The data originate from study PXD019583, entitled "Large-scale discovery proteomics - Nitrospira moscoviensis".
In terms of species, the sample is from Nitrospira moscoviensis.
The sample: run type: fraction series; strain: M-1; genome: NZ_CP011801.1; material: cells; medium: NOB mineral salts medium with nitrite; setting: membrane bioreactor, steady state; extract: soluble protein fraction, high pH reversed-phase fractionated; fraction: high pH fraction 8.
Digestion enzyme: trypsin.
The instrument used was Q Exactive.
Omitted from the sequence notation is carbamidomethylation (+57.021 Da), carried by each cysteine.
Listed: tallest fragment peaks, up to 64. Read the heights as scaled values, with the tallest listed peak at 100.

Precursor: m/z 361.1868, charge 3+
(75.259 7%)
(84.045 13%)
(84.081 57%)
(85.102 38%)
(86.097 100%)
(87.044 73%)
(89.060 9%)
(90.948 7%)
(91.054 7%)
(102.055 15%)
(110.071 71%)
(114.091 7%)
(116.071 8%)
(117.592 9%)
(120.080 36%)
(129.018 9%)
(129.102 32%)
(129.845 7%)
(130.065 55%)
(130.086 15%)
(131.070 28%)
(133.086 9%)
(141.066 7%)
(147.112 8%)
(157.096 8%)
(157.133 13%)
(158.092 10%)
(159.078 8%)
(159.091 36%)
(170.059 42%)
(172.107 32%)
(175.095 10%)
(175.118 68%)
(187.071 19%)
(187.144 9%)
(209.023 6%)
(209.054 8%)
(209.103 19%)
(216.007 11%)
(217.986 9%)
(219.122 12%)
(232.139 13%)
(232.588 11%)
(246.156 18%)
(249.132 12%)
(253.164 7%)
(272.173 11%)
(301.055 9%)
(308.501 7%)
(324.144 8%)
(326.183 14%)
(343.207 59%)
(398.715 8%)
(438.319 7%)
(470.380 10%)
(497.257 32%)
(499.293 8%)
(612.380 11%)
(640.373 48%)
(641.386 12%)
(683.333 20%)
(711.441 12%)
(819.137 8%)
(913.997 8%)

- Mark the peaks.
  y1 +R (175.118), y2 +G (232.139), y4 +HQ (497.257), y4(2+) (249.132), y5 +W (683.333), y6(2+) +L (398.715), b2 +VG (157.096), y1-NH3 (158.092), a2 (129.102), imm E-H2O (84.045), imm L/I (86.097), imm E (102.055), imm H (110.071), imm W (159.091)

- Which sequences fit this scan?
  1. VGELWHQGR | 0.99

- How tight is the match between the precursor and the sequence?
  Since the calculated m/z is 361.1894, the error works out to -7.3 ppm.

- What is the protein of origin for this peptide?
  Putative Regulatory protein, MerR family (NITMOv2_0130, A0A0K2G6L3), residues 139 to 147.